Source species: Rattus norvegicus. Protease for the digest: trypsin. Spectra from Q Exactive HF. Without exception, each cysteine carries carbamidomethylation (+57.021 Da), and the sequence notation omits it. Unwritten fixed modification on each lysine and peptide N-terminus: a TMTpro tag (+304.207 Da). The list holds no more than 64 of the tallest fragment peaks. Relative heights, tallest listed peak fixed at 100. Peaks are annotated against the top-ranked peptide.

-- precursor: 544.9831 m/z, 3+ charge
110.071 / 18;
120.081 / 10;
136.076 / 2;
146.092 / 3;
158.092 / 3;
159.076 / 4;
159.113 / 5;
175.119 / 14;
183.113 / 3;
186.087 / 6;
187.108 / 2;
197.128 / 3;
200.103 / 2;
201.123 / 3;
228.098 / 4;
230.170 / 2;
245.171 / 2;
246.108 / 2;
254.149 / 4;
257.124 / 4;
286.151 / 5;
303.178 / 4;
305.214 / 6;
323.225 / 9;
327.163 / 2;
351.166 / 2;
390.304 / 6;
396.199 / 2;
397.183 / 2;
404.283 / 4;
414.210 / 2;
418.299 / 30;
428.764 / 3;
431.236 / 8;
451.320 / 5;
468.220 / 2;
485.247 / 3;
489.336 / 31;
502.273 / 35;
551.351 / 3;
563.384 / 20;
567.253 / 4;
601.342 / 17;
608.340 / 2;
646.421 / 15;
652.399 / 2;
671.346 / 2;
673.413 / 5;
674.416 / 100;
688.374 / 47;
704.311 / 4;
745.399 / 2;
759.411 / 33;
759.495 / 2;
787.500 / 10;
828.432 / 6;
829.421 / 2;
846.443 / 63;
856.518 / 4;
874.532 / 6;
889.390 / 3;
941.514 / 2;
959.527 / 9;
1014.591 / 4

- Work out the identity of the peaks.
  158.092 = y1-NH3, 159.076 = internal-SA, 159.113 = internal-SV-CO, 175.119 = y1, 183.113 = internal-IS-H2O, 186.087 = internal-GQ, 187.108 = internal-SV, 200.103 = internal-AQ, 201.123 = internal-IS, 228.098 = internal-SAS-H2O, 246.108 = internal-SAS, 257.124 = internal-QQ, 286.151 = y2-NH3, 303.178 = y2, 305.214 = tag ion, 390.304 = a1, 414.210 = y3-NH3, 418.299 = b1, 431.236 = y3, 485.247 = y4-NH3, 489.336 = b2, 502.273 = y4, 601.342 = y5, 646.421 = a4, 671.346 = y6-NH3, 674.416 = b4, 688.374 = y6, 759.411 = y7, 787.500 = b5, 828.432 = y8-H2O, 829.421 = y8-NH3, 846.443 = y8, 856.518 = b6-H2O, 874.532 = b6, 941.514 = y9-H2O, 959.527 = y9, 1014.591 = b8-H2O

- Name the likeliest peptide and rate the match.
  {"IAGQISASVAQQR": "99%"}